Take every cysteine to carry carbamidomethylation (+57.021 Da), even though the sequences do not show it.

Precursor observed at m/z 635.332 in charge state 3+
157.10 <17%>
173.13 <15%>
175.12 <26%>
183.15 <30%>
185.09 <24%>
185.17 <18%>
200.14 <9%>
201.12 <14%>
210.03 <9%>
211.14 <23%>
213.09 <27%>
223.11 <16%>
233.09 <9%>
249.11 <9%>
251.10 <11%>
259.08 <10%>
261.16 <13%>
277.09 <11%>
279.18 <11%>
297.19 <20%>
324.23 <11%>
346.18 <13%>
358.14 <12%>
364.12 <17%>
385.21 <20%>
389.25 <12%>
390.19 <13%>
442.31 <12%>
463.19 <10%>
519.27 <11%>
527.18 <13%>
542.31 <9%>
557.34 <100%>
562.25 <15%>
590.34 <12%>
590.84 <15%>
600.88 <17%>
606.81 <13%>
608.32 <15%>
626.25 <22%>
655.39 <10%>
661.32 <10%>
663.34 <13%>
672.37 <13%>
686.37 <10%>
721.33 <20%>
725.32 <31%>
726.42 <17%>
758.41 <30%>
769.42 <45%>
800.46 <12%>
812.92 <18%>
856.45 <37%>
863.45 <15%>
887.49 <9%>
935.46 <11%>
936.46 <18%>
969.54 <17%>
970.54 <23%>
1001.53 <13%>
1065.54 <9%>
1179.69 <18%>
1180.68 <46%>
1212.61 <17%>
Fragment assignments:
- y2, 261.16
- y3, 389.25
- y5, 557.34
- y5++, 279.18
- y6, 672.37
- y7, 769.42
- y7++, 385.21
- y8, 856.45
- y9, 969.54
- y11, 1179.69
- y11++, 590.34
- b2, 251.10
- b4, 527.18
- b5, 626.25
- b6, 725.32
- b8, 935.46
- b2-H2O, 233.09
- b4-CH4SO, 463.19
- b5-CH4SO, 562.25
- b6-CH4SO, 661.32
- a2, 223.11
- internal-PAK, 297.19
- internal-PIL, 324.23
- internal-M[+15.9949]VV, 346.18
- internal-SEM[+15.9949], 364.12
- y11++ M+1, 590.84
Suggested sequence: YSEM[+15.9949]VVPILSPDPAKNK
Confidence: firm
PTMs: oxidation on M4; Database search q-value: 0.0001; Protein's organism: Chlamydomonas reinhardtii
Likely co-fragmented peptide: RVQASLAEGASLSDAWSR [z=3] - y1 175.12, y4 519.27, b5 542.31, b6 655.39, y6 721.33

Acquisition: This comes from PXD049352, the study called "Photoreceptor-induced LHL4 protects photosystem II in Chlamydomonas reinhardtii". Source organism: Chlamydomonas reinhardtii. Digestion protease: trypsin. The data come from Orbitrap Exploris 480.